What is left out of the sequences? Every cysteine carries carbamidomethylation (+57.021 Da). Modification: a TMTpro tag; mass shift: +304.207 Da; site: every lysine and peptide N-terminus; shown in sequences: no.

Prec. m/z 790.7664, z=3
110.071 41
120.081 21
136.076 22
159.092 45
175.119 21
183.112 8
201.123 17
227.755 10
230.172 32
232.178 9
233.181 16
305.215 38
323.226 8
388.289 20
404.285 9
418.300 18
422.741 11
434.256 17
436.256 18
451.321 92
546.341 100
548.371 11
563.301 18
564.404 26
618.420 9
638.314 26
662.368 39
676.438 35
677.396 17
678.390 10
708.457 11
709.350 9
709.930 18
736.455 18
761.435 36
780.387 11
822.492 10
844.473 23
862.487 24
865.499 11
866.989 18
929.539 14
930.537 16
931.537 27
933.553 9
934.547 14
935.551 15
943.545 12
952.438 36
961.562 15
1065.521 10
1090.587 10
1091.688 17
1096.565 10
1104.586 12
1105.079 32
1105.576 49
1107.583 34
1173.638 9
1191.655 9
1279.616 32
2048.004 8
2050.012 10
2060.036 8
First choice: MSDAAGDIVDIREEIK
Conf.: very high, 99%
Next best: none in contention
Mods: only the fixed ones
Backbone bonds with an ion: 10 of 15
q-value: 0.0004
Protein: Unconventional prefoldin RPB5 interactor 1 (URI1, O94763)
Location: 151-166
Protein's organism: Homo sapiens
Observed mass: 2369.277 Da
Order not fixed by the main ion series: S2-D3, G6-D7, V9-D10, I11-R12
Annotation:
cleaved tag	305.215
b1	436.256
y1	451.321
y6^2	546.341
y2	564.404
b3	638.314
b4	709.350
y9^2	709.930
b5	780.387
y4	822.492
y13^2	866.989
b7	952.438
y5-NH3	961.562
b8	1065.521
b10	1279.616

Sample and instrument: Source species: Homo sapiens. Recorded for this sample: material: cells. Protein digestion was performed with trypsin. The fragments were produced by HCD.